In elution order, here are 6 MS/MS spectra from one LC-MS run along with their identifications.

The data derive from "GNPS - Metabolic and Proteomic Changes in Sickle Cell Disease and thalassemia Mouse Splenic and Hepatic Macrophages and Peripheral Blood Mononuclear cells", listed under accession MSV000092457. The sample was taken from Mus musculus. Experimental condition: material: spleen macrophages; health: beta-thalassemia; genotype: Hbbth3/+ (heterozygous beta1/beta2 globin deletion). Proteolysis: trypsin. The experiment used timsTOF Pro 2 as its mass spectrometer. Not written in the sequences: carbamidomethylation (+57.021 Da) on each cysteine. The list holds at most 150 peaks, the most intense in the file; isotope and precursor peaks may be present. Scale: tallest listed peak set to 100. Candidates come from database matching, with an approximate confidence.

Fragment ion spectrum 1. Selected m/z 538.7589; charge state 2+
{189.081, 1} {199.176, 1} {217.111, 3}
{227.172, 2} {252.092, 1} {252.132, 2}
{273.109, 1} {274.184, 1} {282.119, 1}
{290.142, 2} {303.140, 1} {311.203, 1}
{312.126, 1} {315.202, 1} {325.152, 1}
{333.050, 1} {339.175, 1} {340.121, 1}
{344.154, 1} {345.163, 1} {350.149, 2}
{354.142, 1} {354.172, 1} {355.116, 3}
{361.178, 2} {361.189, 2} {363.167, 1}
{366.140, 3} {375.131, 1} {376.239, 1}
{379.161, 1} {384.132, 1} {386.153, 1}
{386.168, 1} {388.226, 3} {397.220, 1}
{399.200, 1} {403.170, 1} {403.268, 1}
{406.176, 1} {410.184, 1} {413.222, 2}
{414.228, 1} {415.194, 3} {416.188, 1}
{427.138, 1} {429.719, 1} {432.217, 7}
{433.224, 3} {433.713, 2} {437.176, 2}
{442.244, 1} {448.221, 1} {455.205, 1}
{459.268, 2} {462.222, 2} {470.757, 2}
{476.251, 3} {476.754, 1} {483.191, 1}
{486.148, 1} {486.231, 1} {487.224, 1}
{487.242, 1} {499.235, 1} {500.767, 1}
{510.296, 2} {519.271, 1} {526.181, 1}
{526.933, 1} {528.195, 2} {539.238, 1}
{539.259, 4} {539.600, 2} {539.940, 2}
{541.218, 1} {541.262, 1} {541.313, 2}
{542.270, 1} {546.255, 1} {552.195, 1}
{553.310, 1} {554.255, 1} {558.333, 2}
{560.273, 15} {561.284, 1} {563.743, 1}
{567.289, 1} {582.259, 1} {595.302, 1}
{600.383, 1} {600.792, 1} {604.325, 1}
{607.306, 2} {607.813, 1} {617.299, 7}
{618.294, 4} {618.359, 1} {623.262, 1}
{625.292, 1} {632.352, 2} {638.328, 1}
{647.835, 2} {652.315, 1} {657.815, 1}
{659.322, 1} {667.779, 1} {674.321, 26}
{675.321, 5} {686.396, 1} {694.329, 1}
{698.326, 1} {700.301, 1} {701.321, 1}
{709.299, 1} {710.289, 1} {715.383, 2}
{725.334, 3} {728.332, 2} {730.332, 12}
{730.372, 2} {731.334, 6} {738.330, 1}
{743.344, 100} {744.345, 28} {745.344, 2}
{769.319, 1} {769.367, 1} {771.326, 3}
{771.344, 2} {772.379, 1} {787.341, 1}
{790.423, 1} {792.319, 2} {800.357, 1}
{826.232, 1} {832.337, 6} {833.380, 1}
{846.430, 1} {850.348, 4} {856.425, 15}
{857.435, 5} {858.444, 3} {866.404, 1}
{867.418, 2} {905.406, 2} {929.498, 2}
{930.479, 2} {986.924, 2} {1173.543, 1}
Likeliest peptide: M(ox)AGDQVANVR (90%)
Elemental formula: C42H73N15O16S; Precursor error: -4.5 ppm
What each peak is:
ion	m/z
y2	274.18
y3	388.23
y4	459.27
y5	558.33
y6	686.40
y8²⁺	429.72
y9	929.50
y4-NH3	442.24
y5-NH3	541.31
b6-CH4SO	554.26
b7-CH4SO	625.29

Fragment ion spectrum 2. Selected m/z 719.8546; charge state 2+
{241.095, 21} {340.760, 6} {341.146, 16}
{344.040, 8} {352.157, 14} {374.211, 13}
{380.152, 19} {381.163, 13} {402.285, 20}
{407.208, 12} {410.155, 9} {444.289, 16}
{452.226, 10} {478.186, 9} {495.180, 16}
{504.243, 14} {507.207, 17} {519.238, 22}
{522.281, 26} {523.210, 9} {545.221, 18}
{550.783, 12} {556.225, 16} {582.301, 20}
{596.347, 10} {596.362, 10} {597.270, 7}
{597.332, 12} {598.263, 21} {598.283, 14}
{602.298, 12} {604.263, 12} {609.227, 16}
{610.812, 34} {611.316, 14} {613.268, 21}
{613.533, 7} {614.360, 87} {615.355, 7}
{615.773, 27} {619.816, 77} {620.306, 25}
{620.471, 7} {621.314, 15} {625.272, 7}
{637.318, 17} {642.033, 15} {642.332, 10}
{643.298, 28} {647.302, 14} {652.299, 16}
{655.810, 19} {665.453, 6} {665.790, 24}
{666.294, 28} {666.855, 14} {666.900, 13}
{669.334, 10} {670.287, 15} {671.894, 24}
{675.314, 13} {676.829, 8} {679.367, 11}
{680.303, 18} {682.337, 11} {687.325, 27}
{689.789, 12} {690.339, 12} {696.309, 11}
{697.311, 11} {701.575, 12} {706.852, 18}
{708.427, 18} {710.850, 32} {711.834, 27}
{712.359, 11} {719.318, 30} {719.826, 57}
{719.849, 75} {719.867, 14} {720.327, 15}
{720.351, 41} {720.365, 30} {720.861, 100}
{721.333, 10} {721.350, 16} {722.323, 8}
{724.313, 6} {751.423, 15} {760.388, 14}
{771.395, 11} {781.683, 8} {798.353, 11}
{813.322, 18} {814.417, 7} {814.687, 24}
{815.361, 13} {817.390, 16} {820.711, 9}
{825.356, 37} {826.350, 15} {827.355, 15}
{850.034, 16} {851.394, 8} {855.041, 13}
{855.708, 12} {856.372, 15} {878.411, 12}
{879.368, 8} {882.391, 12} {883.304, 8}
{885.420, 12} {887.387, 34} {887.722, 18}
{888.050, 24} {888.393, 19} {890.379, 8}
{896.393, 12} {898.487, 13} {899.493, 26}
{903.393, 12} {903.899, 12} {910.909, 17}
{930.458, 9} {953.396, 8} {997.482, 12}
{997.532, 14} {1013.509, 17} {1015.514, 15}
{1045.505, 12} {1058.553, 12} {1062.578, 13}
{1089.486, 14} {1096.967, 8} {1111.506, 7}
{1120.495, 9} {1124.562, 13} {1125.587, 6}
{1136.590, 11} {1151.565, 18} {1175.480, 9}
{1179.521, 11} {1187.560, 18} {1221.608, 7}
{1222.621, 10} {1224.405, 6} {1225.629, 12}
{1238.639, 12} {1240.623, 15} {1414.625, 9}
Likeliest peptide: EAPQDFHPDRVK (99%)
Elemental formula: C63H95N19O20; Precursor error: -3.8 ppm
What each peak is:
ion	m/z
y3	402.29
y5	614.36
y6	751.42
y7	898.49
y8	1013.51
y10	1238.64
y10²⁺	619.82
b7	825.36
b10²⁺	597.27
y5-H2O	596.36
y5-NH3	597.33
y9-NH3	1124.56
y10-NH3	1221.61
y10-H2O²⁺	610.81
b5-H2O	523.21
b6-H2O	670.29
prec-H2O²⁺	710.85
internal PQD	341.15
internal PQDFH	625.27
internal PQDFHP	722.32
y10-H2O²⁺+i	611.32
y10-NH3+i	1222.62

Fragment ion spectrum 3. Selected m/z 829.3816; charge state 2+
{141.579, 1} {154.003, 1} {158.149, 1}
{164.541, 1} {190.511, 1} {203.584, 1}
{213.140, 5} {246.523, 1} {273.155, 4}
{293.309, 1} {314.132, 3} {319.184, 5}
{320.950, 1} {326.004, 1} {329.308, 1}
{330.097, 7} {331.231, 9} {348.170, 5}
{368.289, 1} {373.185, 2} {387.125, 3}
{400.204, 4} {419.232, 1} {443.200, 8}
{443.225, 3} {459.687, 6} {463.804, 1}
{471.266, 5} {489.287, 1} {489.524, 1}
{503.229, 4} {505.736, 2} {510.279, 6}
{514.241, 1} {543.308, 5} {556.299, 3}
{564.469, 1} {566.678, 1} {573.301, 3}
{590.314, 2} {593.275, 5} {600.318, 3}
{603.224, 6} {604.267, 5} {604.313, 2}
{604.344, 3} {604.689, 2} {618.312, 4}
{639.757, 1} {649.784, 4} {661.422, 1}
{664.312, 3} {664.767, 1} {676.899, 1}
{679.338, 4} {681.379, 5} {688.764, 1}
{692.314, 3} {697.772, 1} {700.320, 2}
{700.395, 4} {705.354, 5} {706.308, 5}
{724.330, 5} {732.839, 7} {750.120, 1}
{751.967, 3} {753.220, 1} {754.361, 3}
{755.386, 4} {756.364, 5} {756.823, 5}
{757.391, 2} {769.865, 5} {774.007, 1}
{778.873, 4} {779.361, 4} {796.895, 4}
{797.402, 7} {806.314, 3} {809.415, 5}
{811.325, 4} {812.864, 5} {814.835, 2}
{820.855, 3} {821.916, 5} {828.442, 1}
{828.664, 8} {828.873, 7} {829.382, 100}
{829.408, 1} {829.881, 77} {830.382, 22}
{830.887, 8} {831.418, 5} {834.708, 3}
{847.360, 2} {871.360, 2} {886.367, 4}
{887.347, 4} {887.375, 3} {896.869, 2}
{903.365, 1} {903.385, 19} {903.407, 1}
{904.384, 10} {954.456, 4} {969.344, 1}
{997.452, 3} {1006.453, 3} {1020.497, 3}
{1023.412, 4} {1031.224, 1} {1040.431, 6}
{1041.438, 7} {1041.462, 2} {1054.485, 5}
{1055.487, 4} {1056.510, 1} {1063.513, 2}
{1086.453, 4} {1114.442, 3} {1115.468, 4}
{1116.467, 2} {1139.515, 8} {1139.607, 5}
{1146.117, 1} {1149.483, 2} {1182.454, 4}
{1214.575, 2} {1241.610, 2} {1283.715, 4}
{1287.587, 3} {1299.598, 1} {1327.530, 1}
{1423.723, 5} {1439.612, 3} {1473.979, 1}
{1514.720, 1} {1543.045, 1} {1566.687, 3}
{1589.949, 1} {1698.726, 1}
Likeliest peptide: TAQAFVHPSDQDEGR (90%)
Elemental formula: C69H104N22O26; Precursor error: -0.3 ppm
What each peak is:
ion	m/z
y5	604.27
y7	806.31
y8	903.39
y9	1040.43
y10	1139.52
y14²⁺	778.87
b7	755.39
b10	1054.49
y8-NH3	886.37
y9-NH3	1023.41
y14-H2O²⁺	769.87
b6-H2O	600.32
a3	273.16
prec-NH3²⁺	820.86
prec²⁺	829.38
prec²⁺+i	829.88
prec²⁺+2i	830.38
prec²⁺+3i	830.89
y8-NH3+i	887.38
y8+i	904.38
y9+i	1041.44
b10+i	1055.49

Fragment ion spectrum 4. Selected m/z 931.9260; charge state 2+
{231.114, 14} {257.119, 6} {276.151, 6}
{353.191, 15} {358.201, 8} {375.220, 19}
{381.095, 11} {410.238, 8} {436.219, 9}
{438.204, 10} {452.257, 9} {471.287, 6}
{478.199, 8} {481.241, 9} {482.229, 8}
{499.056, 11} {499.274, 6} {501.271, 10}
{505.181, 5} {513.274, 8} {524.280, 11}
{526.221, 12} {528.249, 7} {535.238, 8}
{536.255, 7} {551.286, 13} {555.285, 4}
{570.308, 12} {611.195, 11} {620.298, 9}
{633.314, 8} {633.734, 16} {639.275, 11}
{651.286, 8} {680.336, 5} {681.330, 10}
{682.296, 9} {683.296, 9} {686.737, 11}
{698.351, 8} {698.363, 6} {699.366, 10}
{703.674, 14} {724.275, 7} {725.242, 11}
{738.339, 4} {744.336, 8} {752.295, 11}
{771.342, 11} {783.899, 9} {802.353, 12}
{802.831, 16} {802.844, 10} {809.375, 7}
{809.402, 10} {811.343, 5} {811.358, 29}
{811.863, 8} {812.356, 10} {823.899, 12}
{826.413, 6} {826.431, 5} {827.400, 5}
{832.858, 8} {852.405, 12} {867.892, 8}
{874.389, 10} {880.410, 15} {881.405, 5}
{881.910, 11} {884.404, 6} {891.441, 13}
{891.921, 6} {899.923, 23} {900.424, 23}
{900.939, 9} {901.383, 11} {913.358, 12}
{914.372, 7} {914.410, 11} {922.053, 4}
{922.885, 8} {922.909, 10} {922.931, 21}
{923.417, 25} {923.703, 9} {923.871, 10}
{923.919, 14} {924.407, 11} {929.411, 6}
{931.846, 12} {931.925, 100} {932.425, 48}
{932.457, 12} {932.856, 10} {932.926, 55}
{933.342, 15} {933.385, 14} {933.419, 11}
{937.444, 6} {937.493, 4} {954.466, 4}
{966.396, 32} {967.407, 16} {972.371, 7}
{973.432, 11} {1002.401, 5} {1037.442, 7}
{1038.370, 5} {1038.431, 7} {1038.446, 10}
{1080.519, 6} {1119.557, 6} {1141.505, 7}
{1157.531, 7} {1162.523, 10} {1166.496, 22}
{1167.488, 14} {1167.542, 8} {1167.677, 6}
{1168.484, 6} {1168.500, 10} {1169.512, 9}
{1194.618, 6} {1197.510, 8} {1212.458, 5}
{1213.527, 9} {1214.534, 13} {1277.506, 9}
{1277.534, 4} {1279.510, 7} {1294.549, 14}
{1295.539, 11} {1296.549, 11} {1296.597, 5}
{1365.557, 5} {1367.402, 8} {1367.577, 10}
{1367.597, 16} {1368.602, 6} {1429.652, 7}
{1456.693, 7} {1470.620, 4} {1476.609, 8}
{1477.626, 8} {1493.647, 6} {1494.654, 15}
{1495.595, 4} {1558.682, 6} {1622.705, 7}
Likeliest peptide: QLQQAQEAGM(ox)EEEVEK (99%)
Elemental formula: C75H123N21O32S; Precursor error: +0.6 ppm
What each peak is:
ion	m/z
y2	276.15
y3	375.22
y5	633.31
y8	966.40
y9	1037.44
y10	1166.50
y11	1294.55
y12	1365.56
y13	1493.65
y14²⁺	811.36
y15²⁺	867.89
b7	826.41
b9	954.47
y3-NH3	358.20
y6-H2O	744.34
y11-NH3	1277.51
y11-NH3²⁺	639.28
y13-NH3	1476.61
y14-H2O²⁺	802.35
y14-NH3²⁺	802.84
b4-NH3	481.24
b5-H2O	551.29
b6-NH3	680.34
b7-NH3	809.38
b8-NH3	880.41
b9-NH3	937.44
b11-NH3	1213.53
b13-H2O	1470.62
prec-CH4SO²⁺	899.92
prec-H2O²⁺	922.93
prec-NH3²⁺	923.42
prec²⁺	931.93
y14²⁺+i	811.86
b8-NH3+i	881.41
prec-CH4SO²⁺+i	900.42
prec-NH3²⁺+i	923.92
prec²⁺+i	932.43
prec²⁺+2i	932.93
y8+i	967.41
b11-NH3+i	1214.53

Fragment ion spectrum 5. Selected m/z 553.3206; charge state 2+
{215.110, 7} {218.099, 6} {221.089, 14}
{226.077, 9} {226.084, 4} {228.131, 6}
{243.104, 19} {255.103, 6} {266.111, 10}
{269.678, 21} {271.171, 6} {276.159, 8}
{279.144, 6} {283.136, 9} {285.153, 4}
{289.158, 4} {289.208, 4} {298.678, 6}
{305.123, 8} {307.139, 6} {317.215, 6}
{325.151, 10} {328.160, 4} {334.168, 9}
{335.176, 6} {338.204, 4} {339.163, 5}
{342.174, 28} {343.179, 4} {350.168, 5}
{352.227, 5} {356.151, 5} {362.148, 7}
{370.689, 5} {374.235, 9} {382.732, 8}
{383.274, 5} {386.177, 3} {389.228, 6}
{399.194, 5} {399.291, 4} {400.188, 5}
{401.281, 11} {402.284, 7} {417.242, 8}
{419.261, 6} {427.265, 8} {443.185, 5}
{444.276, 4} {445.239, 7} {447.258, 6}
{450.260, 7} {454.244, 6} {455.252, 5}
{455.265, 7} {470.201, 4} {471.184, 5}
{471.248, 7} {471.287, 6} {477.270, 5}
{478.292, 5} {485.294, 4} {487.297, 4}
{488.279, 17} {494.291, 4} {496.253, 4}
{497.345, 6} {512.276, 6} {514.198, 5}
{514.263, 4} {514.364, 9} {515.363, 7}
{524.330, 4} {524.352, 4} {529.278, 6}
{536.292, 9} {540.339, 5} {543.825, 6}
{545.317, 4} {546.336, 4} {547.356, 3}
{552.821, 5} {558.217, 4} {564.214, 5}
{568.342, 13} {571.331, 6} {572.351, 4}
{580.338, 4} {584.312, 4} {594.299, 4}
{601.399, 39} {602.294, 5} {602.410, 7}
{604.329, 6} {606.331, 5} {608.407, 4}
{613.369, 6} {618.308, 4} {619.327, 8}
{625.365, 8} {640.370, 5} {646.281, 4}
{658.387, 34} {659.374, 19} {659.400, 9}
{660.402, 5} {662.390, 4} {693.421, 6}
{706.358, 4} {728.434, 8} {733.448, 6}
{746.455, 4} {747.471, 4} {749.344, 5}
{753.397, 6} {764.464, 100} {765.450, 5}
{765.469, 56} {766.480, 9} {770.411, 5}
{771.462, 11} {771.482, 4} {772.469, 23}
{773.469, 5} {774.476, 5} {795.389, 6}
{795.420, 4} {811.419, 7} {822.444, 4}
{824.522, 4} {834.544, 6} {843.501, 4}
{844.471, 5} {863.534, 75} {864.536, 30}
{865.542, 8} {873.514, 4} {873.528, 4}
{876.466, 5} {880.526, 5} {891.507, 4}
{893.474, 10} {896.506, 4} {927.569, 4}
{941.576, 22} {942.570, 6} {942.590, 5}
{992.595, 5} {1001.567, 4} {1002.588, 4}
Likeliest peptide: NQVYSLLLR (99%)
Elemental formula: C50H84N14O14; Precursor error: -2.3 ppm
What each peak is:
ion	m/z
y3	401.28
y4	514.36
y5	601.40
y6	764.46
y6²⁺	382.73
y7	863.53
b2	243.10
b3	342.17
y2-NH3	271.17
y3-H2O	383.27
y4-NH3	497.35
y6-H2O	746.46
y8-H2O²⁺	487.30
b2-NH3	226.08
b3-NH3	325.15
a2	215.11
internal VYS	350.17
b3+i	343.18
y6+i	765.47
y7+i	864.54
y7+2i	865.54
Another precursor seems to contribute: YGLIGLNGIGK, charge 2, m/z 552.82; its peaks: b2 221.09, y3 317.22, y4 374.24, b4 447.26, y5 488.28, y7 658.39, y8 771.46

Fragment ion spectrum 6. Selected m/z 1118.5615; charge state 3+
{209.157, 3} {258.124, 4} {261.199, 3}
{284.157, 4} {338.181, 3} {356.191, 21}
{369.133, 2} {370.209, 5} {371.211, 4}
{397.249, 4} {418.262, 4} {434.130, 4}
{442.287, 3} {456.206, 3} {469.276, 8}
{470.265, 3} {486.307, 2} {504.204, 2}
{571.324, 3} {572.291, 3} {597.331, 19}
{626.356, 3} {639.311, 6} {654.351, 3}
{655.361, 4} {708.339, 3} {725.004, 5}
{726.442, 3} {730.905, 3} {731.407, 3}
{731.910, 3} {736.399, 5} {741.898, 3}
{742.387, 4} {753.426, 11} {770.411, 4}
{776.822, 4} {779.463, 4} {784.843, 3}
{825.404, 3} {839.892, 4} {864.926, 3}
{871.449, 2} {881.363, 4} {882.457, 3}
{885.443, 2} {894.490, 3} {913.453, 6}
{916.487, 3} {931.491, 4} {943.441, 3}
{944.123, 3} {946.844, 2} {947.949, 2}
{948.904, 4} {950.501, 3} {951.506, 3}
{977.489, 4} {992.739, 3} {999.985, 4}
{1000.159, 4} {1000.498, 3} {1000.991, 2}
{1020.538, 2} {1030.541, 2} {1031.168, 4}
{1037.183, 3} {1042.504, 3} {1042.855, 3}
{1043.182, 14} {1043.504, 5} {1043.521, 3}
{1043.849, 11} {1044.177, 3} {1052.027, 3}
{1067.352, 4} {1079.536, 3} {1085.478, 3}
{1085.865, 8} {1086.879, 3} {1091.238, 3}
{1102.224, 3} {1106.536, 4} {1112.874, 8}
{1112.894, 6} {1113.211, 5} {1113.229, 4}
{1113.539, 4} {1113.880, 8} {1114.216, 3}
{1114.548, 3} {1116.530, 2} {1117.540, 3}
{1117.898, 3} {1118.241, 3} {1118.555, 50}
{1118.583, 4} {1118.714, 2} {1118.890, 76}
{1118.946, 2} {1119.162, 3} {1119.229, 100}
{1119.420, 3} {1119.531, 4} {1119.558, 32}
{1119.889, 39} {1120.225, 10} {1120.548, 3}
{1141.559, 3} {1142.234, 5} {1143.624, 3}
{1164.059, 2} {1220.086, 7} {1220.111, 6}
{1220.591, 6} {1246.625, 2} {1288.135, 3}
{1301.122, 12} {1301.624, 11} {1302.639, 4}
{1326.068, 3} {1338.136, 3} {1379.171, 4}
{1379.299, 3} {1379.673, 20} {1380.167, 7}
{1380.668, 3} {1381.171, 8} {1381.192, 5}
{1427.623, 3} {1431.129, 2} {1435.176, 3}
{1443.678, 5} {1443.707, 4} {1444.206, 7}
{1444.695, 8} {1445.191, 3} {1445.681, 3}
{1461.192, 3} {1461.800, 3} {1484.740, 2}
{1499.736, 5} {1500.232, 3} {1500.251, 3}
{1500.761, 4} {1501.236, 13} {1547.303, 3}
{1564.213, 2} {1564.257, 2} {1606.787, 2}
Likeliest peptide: VQQLQGVYNLQEQHFWTLCSDVYVGTLK (99%)
Elemental formula: C152H229N39O45S; Precursor error: +2.3 ppm
What each peak is:
ion	m/z
y4	418.26
y7	779.46
y8	894.49
y10	1141.56
y15²⁺	913.45
y16²⁺	977.49
y21²⁺	1301.12
y23²⁺	1379.17
y25²⁺	1499.74
y25³⁺	1000.16
b3	356.19
b4	469.28
b5	597.33
b6	654.35
b7	753.43
b8	916.49
b9	1030.54
b10	1143.62
b16²⁺	999.99
b3-H2O	338.18
b7-NH3	736.40
a6	626.36
prec-NH3³⁺	1112.87
prec³⁺	1118.56
internal QQL	370.21
y25³⁺+i	1000.50
prec-NH3³⁺+i	1113.21
prec-NH3³⁺+2i	1113.54
prec-NH3³⁺+3i	1113.88
prec³⁺+i	1118.89
prec³⁺+2i	1119.23
prec³⁺+3i	1119.56
y21²⁺+i	1301.62
y25²⁺+i	1500.23